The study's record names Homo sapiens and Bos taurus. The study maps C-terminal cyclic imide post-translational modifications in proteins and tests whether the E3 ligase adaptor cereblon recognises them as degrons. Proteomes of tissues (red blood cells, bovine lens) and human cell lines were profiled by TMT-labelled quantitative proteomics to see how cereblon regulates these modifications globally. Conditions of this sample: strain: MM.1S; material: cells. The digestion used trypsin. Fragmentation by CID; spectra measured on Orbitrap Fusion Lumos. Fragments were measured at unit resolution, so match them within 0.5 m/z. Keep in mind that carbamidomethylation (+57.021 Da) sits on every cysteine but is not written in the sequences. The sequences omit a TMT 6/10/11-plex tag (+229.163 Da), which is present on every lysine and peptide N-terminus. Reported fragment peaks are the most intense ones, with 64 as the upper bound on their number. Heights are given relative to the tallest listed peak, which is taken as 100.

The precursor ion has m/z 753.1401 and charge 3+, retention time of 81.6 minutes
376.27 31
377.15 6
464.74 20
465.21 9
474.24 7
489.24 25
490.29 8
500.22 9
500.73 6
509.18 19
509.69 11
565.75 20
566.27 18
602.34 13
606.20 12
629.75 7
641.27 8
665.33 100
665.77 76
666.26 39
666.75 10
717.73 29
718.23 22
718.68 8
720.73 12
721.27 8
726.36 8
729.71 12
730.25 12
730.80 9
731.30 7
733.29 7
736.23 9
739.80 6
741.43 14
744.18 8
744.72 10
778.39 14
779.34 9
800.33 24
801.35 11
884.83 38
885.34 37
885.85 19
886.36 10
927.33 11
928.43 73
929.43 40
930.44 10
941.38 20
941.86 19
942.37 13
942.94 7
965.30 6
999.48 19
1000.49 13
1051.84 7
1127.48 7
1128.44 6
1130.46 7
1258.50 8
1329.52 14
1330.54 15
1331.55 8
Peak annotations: 665.77 b11²⁺, 928.43 y6, 929.43 y6 isotope, 884.83 b15²⁺, 376.27 y1, 489.24 y2, 565.75 b9²⁺, 999.48 y7, 509.18 b8²⁺, 778.39 b5, 1329.52 b11, 602.34 y3, 1000.49 y7 isotope, 730.25 y4, 500.22 b8-H2O²⁺ or y7²⁺, 779.34 b5 isotope, 1258.50 b10, 490.29 y2 isotope, 1130.46 b9, 629.75 b10²⁺, 1127.48 y8, 377.15 y1 isotope
Interpretation: QPPLLPAALQAPTQILK
Conf.: 99%
Alternatives: none in contention
Modifications: only the fixed ones; Formula: C100[13C]8H183N23[15N]2O26; Theoretical neutral mass: 2256.3975 Da; Precursor mass error: +0.4 ppm; Backbone bonds with an ion: 9 of 16; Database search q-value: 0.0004; Organism: Homo sapiens